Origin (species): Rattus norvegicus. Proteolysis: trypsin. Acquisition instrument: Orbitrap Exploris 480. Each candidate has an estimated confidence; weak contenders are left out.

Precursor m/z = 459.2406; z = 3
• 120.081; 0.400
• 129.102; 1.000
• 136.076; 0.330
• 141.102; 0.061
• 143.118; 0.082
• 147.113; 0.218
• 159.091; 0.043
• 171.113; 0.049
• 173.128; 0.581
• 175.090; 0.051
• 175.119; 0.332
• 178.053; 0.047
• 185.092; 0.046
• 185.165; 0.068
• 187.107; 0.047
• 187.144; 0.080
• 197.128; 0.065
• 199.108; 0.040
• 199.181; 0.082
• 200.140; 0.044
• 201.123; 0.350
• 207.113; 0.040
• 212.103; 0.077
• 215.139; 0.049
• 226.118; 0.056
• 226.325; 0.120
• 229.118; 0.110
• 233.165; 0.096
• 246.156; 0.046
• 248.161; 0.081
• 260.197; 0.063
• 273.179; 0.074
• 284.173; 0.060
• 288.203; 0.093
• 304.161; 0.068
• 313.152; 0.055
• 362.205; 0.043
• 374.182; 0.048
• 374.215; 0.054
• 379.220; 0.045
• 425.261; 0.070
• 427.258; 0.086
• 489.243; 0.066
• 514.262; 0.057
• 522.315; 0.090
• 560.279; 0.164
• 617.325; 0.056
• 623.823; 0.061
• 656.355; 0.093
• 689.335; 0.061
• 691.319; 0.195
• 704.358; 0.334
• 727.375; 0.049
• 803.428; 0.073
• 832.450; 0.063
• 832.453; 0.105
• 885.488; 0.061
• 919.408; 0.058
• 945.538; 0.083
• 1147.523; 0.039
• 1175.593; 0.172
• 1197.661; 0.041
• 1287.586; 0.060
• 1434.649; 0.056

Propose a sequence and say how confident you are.
TVDDLKSEELAR
How sure: near certain, 99%

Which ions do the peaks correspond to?
175.119: y1, 246.156: y2, 617.325: y5, 704.358: y6, 832.453: y7, 945.538: y8, 1175.593: y10, 201.123: b2, 173.128: a2
Likely co-fragmented peptide: DLMADAQR (2+), giving 229.118: b2, 374.215: y3, 489.243: y4, 560.279: y5, 691.319: y6